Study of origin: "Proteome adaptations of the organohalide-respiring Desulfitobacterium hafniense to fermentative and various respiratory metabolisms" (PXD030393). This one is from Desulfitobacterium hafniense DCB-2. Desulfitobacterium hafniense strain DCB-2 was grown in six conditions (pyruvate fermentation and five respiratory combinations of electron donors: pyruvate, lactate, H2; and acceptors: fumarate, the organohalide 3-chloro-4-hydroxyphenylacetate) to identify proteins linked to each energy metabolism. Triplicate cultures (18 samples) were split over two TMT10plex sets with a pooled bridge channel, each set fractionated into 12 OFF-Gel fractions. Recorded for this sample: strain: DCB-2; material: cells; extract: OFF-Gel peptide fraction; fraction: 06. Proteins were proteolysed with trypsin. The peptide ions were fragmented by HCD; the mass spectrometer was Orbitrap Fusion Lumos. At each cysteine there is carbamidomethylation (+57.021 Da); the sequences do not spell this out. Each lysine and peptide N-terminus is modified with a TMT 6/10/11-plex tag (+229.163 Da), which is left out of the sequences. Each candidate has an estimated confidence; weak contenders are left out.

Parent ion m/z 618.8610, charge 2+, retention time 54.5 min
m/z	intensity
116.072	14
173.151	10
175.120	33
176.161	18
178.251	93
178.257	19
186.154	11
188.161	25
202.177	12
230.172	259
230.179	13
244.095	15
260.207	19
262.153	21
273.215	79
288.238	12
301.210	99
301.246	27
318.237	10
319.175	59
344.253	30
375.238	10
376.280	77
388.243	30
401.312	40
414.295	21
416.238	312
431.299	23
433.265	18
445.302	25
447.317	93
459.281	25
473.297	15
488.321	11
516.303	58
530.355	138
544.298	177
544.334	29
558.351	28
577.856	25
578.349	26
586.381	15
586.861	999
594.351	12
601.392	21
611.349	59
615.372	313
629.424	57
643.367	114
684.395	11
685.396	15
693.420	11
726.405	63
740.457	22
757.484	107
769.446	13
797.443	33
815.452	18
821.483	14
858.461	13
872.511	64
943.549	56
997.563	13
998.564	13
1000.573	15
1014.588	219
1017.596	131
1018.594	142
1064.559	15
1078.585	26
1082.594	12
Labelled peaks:
mz,ion
376.280,y1 +K
447.317,y2 +A
594.351,y3 +M[+15.9949]
693.420,y4 +V
821.483,y5 +Q
301.210,b1 +A
416.238,b2 +D
544.298,b3 +Q
643.367,b4 +V
530.355,y3-CH4SO
629.424,y4-CH4SO
757.484,y5-CH4SO
872.511,y6-CH4SO
726.405,b5-CH4SO
797.443,b6-CH4SO
273.215,a1
388.243,a2
516.303,a3
615.372,a4
586.861,p-CH4SO^2+
230.172,intact tag
Putative peptide: ADQVM[+15.9949]AK (prob. 99%)
PTMs: oxidation on M5; Monoisotopic mass: 1235.6950 Da; Precursor mass error: +10.1 ppm; Cleavages seen: 6 of 6; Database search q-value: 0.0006; From protein: Putative anti-sigma regulatory factor, serine/threonine protein kinase (Dhaf_4432, B8FVN5); Position in protein: 97-103; Taxon: Desulfitobacterium hafniense; Observed mass: 1235.707 Da; Order not fixed by the main ion series: none